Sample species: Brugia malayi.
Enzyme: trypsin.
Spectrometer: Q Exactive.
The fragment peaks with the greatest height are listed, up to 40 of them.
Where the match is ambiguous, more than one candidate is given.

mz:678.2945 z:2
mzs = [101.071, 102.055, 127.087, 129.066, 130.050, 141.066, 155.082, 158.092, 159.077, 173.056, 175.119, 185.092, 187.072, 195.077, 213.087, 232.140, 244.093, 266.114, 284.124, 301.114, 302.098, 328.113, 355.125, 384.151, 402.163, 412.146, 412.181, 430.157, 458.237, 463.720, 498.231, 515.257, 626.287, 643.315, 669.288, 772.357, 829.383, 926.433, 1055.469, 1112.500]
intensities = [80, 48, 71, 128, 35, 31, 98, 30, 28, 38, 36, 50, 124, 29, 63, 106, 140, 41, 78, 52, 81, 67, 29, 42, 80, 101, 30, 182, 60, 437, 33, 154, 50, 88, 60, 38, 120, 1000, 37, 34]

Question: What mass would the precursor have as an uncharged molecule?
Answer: 1354.574 Da, calculated as (m/z − 1.00728) × 2.

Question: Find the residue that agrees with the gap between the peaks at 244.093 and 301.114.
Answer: Gap: 57.021 | Match: glycine (G) | Residue mass: 57.021

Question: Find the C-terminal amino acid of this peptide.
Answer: Arginine [R].

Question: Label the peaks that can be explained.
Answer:
* 101.07 = a2
* 102.06 = Imm-E
* 127.09 = internal-PG-CO
* 129.07 = b2
* 155.08 = internal-PG
* 158.09 = y1-NH3
* 159.08 = internal-AD-CO
* 173.06 = internal-DG
* 175.12 = y1
* 187.07 = internal-AD
* 232.14 = y2
* 244.09 = b3
* 266.11 = internal-GEP-H2O
* 284.12 = internal-GEP
* 301.11 = b4
* 302.10 = internal-DGE
* 402.16 = a5
* 412.15 = b5-H2O
* 412.18 = internal-PGEQ
* 430.16 = b5
* 458.24 = y4
* 463.72 = y9 2+
* 498.23 = y5-NH3
* 515.26 = y5
* 626.29 = y6-NH3
* 643.32 = y6
* 669.29 = prec-H2O 2+
* 772.36 = y7
* 829.38 = y8
* 926.43 = y9
* 1055.47 = y10
* 1112.50 = y11

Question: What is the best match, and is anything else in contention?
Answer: GADGEPGEQGPEGR - confident, 99%

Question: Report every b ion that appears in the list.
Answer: b2, b3, b4 and b5.